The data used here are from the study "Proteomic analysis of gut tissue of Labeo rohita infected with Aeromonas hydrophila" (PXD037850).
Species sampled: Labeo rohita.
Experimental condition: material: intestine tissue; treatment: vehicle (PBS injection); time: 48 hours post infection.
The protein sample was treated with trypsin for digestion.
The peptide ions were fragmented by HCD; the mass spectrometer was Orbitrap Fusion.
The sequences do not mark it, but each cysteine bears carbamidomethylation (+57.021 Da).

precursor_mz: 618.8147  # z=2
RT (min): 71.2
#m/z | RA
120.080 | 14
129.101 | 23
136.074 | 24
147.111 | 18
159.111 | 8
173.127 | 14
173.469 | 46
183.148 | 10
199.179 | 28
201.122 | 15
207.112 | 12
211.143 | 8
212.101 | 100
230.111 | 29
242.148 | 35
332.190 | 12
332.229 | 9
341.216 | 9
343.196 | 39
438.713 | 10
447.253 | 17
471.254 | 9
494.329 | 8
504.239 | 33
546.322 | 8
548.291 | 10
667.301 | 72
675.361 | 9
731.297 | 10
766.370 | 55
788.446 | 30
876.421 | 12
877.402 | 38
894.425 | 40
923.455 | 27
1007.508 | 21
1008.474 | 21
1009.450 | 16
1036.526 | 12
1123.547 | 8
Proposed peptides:
1) [Carbamyl]-SVLQVYGDNAK	90%
Molecular formula: C53H85N15O19
Calculated mass: 1235.6146 Da
Error: +0.2 ppm
Intensity explained: 64%
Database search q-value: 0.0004
Observed mass: 1235.615 Da
Residues whose order the peaks leave open: S1-V2, G7-D8, N9-A10
Assignments:
- y(1) +K, 147.111
- y(3) +NA, 332.190
- y(5) +GD, 504.239
- y(6) +Y, 667.301
- y(7) +V, 766.370
- y(8) +Q, 894.425
- y(9) +L, 1007.508
- b(2) +[Carbamyl]-SV, 230.111
- b(3) +L, 343.196
- b(4) +Q, 471.254
- y(1)-18, 129.101
- y(2)-17, 201.122
- y(8)-18, 876.421
- y(8)-17, 877.402
- y(8)-18(2+), 438.713
- b(2)-18, 212.101
- LQ internal, 242.148
- VLQ internal, 341.216
- immonium Y, 136.074